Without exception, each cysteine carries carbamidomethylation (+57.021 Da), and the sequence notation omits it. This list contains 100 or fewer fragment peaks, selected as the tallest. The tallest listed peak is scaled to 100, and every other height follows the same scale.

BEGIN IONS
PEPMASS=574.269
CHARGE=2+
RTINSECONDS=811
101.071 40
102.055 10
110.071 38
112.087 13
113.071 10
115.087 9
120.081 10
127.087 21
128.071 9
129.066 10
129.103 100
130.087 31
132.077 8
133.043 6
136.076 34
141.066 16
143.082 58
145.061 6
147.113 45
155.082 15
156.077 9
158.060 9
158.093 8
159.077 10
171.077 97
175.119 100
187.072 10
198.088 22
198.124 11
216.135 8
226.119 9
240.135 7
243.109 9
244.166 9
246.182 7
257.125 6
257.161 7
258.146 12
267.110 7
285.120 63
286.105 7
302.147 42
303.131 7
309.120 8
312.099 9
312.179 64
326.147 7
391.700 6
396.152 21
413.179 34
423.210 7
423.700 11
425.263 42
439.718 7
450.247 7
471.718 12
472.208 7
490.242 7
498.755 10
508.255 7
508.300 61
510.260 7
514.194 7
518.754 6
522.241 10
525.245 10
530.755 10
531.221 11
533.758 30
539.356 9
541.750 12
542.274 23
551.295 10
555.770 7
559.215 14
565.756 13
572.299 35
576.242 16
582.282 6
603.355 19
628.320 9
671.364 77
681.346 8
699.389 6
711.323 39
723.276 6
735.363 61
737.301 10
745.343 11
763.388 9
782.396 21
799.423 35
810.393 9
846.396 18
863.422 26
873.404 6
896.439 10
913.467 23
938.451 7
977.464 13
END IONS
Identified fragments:
ion	m/z
y1+	175.12
y2+	312.18
y3+	425.26
y4+	572.30
y5+	735.36
y6+	863.42
y7+	977.46
b2+	171.08
b3+	285.12
b4+	413.18
b5+	576.24
b6+	723.28
y1-NH3+	158.09
y4-CH4SO+	508.30
y5-CH4SO+	671.36
y6-CH4SO+	799.42
y6-NH3+	846.40
y6-NH3++	423.70
y7-CH4SO+	913.47
b3-H2O+	267.11
b4-NH3+	396.15
b5-NH3+	559.22
a2+	143.08
a3+	257.13
precursor-CH4SO++	542.27
precursor-NH3++	565.76
internal NQ	243.11
immonium Q	101.07
immonium H	110.07
immonium R-NH3	112.09
immonium Y	136.08
Putative peptide: (+26.02)-SGNQYM(+15.99)LHR (40%)
Measured neutral mass: 1146.523 Da

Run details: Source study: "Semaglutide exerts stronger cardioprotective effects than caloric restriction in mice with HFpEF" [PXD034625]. The biological material was derived from Mus musculus. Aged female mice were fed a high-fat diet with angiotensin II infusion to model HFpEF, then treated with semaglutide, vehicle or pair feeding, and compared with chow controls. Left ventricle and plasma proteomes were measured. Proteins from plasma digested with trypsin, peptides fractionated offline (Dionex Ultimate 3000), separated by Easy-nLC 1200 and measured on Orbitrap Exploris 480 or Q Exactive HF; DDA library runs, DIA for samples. Conditions of this sample: material: blood plasma. Proteolysis: trypsin. Fragmentation type: HCD.